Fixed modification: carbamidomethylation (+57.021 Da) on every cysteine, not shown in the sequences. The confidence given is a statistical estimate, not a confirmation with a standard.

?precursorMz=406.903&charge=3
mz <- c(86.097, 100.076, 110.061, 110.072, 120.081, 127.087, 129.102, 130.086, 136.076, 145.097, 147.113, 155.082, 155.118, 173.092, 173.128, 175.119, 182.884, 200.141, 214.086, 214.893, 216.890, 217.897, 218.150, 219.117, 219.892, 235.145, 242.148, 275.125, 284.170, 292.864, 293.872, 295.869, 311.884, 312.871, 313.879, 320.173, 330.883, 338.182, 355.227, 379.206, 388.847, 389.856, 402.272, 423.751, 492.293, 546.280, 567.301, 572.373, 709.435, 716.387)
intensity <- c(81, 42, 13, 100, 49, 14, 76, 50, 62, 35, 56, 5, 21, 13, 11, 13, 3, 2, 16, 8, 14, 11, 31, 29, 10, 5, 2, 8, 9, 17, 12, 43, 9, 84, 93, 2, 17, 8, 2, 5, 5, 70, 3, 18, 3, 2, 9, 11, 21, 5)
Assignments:
ion	m/z
y1	147.113
y2	218.150
y4	402.272
y6	572.373
y7	709.435
y8++	423.751
b2	173.092
y1-H2O	129.102
y1-NH3	130.086
y2-H2O	200.141
b2-H2O	155.082
a2	145.097
internal AVA	242.148
internal SIH-H2O	320.173
internal SIH	338.182
internal HAVA	379.206
immonium L/I	86.097
immonium H	110.072
Call: ATSIHHAVALAK (prob. 99%)
Calculated monoisotopic mass: 1217.6881 Da; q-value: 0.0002; Measured neutral mass: 1217.687 Da

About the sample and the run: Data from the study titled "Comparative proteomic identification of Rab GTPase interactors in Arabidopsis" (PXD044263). This one is from Arabidopsis thaliana. Conditions of this sample: strain: Col-0; material: roots; treatment: naphthyl acetic acid; dose: 5 µM; time: 3 days after treatment (17 days growth); medium: 0.3x Murashige and Skoog, 1% sucrose, liquid; extract: anti-GFP co-immunoprecipitation of crosslinked microsomes. Digestion of the proteins employed trypsin. Analysis was carried out on Q Exactive.